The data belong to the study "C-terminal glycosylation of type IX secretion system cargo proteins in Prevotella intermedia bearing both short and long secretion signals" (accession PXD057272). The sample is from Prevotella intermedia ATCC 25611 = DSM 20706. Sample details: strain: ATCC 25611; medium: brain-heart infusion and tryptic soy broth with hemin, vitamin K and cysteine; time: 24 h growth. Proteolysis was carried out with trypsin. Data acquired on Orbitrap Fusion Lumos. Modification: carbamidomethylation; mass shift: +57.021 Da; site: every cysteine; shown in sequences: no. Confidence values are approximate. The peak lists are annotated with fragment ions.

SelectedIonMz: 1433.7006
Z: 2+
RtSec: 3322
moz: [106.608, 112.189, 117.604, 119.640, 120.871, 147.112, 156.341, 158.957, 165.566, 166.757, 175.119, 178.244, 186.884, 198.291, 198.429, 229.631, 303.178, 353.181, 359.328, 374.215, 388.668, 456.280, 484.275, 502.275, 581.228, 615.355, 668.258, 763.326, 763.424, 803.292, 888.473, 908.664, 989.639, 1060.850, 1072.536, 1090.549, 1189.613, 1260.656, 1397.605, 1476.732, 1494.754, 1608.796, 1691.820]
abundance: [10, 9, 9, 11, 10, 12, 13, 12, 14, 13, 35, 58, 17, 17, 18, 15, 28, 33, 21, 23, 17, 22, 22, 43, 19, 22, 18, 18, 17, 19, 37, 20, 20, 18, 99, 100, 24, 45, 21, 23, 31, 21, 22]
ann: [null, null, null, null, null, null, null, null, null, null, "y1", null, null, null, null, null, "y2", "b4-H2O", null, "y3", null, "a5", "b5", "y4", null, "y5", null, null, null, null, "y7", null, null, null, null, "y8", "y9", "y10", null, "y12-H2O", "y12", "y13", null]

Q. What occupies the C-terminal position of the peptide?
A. Residue: arginine (R).

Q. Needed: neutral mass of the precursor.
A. The expression (m/z − 1.00728) × 2 evaluates to 2865.387 Da.

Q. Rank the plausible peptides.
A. EGLALLNGTQNM(+15.99)NSFAVW(+15.99)CLLQAQR
Probability correct: 90%

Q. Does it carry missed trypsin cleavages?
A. Missed sites: 0.